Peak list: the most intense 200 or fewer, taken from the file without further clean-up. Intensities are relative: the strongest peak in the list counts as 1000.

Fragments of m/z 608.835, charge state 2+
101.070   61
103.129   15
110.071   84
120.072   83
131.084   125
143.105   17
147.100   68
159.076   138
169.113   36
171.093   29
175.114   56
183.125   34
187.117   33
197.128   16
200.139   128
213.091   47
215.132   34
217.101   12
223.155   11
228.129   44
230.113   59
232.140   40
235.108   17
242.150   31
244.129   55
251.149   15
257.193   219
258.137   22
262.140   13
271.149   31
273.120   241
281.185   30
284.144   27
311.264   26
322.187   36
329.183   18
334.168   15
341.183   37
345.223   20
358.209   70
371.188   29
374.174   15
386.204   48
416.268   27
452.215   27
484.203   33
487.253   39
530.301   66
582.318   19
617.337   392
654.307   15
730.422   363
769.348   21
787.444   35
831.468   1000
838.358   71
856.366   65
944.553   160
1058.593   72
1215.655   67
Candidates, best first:
1) SANITISNAIGR [0.99]
Bond coverage: 8 of 11
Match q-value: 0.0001
Neutral mass: 1215.655 Da
Residues the ladder does not order: S1-A2, N8-A9, G11-R12
Matched peaks: y2 +GR (232.140) | y3 +I (345.223) | y5 +NA (530.301) | y6 +S (617.337) | y7 +I (730.422) | y8 +T (831.468) | y9 +I (944.553) | y10 +N (1058.593) | b2 +SA (159.076) | b3 +N (273.120) | b4 +I (386.204) | b5 +T (487.253) | a2 (131.084) | a4 (358.209) | internal AIG (242.150) | internal NIT (329.183)

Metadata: The proteins were cleaved with trypsin.